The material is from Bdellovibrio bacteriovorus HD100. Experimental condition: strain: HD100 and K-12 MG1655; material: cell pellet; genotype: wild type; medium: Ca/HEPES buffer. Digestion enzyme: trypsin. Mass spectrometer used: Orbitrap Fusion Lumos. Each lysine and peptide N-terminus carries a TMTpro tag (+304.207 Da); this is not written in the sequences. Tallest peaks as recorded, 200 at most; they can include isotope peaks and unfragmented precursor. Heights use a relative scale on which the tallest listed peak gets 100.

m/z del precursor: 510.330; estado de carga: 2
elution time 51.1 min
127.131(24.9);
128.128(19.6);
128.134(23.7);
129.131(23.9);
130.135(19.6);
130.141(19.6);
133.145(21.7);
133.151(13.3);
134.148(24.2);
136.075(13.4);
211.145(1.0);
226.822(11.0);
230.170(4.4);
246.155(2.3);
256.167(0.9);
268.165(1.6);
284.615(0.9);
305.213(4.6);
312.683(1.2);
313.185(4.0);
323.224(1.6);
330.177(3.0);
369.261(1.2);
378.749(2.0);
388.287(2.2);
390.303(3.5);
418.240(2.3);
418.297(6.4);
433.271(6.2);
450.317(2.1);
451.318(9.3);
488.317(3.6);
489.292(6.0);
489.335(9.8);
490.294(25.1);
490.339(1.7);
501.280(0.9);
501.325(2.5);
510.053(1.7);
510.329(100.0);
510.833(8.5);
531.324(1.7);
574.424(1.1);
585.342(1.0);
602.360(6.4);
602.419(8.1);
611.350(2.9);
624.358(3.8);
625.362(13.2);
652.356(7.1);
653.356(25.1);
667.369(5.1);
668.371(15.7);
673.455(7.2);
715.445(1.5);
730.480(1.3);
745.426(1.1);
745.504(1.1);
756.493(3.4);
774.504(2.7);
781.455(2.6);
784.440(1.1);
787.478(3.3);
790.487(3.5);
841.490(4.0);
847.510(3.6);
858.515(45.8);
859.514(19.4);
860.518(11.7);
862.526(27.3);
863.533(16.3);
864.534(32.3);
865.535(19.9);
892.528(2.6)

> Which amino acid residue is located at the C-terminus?
R, arginine.

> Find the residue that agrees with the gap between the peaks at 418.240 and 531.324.
The observed gap, 113.084, agrees with the residue mass of leucine or isoleucine (L/I), 113.084.

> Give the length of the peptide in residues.
The peptide has 7 residues.

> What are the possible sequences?
IAIATAR (95%)

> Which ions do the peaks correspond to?
ion	m/z
tag reporter	127.131
tag reporter	128.128
tag reporter	128.134
tag reporter	129.131
tag reporter	130.135
tag reporter	130.141
tag reporter	133.145
tag reporter	133.151
tag reporter	134.148
y2	246.155
cleaved tag	305.213
y3-NH3	330.177
a1	390.303
y4	418.240
b1	418.297
b2	489.335
b2 iso1	490.339
p-H2O^2	501.325
p^2	510.329
p^2 iso1	510.833
y5	531.324
a3	574.424
y6	602.360
b3	602.419
b4	673.455
b5-H2O	756.493
b5	774.504